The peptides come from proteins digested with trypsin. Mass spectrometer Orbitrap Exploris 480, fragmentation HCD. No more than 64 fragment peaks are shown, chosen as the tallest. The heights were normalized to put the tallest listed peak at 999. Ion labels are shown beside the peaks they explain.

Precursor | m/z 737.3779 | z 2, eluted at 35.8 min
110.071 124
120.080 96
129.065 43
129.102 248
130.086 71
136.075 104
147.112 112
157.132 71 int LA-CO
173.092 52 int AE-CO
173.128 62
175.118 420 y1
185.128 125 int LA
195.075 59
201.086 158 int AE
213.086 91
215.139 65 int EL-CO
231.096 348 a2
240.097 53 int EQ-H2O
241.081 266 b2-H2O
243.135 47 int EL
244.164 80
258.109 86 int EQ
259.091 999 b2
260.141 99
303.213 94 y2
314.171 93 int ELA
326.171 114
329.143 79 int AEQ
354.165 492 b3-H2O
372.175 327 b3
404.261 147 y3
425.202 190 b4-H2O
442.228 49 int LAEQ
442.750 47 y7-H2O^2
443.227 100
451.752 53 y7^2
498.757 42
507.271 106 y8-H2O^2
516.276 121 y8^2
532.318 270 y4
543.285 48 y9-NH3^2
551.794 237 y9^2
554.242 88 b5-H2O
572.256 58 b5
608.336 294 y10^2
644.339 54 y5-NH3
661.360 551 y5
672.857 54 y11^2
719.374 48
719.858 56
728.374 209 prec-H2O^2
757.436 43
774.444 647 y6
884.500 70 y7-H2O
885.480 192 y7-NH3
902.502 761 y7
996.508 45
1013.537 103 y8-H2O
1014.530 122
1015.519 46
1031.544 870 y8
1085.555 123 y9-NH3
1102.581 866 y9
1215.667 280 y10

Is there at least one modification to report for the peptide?
No, none.

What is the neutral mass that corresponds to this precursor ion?
From (m/z − 1.00728) × 2 we get 1472.741 Da.

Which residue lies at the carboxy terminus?
Arginine, symbol R.

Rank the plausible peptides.
EELAEQLEQTKR
Match confidence: 99%

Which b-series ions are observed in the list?
b2, b3 and b5.